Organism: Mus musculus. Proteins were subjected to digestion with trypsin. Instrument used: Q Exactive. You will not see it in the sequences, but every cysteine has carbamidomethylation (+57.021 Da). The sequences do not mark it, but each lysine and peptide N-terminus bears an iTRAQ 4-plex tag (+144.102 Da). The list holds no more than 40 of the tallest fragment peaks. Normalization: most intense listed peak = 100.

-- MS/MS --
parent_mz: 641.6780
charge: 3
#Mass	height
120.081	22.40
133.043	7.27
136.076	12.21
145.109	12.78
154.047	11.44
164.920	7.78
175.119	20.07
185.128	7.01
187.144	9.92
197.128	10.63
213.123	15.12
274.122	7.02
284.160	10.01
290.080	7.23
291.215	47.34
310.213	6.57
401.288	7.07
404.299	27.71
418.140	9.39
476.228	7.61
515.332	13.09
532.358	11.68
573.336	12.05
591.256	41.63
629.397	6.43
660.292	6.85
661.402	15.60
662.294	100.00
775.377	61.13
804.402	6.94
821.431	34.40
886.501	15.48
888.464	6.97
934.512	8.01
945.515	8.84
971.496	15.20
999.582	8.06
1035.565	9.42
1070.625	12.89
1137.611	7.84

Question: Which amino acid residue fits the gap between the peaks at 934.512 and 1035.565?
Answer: The step is 101.053; threonine (T) has residue mass 101.048 and matches it.

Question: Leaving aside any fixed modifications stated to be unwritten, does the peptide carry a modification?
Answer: No, none to report.

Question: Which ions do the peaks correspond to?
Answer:
| m/z | ion |
|---|---|
| 291.215 | y1+ +K |
| 404.299 | y2+ +L |
| 532.358 | y3+ +Q |
| 661.402 | y4+ +E |
| 821.431 | y5+ +C |
| 934.512 | y6+ +L |
| 1035.565 | y7+ +T |
| 476.228 | b3+ +AME |
| 591.256 | b4+ +D |
| 662.294 | b5+ +A |
| 775.377 | b6+ +I |
| 888.464 | b7+ +L |
| 515.332 | y3-NH3+ |
| 804.402 | y5-NH3+ |
| 971.496 | b8-H2O+ |
| 185.128 | internal AI |
| 274.122 | internal LC |
| 290.080 | internal CE |
| 418.140 | internal CEQ |
| 133.043 | immonium C(cam) |
| 145.109 | tag ion |

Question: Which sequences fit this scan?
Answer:
1. AMEDAILTLCEQLK (confidence 99%)

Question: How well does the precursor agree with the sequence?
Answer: The theoretical value, m/z 641.6772, yields a relative error of +1.3 ppm.